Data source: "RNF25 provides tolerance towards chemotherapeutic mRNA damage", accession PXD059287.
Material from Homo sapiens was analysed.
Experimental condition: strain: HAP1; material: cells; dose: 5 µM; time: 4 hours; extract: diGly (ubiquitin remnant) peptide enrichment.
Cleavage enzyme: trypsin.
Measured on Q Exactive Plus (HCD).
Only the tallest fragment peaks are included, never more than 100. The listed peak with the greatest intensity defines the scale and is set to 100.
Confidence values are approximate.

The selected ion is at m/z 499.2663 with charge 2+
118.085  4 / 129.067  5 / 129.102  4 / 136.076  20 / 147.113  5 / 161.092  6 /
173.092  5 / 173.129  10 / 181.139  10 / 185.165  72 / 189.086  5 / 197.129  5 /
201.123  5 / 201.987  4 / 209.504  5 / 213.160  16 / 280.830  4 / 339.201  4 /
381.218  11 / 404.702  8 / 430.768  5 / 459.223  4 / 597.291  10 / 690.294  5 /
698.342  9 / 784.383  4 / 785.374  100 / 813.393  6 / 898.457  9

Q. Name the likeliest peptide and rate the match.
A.
1. VISTTDAER[Label:13C(6)] - 99%

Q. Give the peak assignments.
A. 161.092: internal ST-CO | 173.129: internal IS-CO | 181.139: y1 | 185.165: a2 | 189.086: internal ST | 201.123: internal IS | 213.160: b2 | 381.218: y3 | 597.291: y5 | 698.342: y6 | 785.374: y7 | 898.457: y8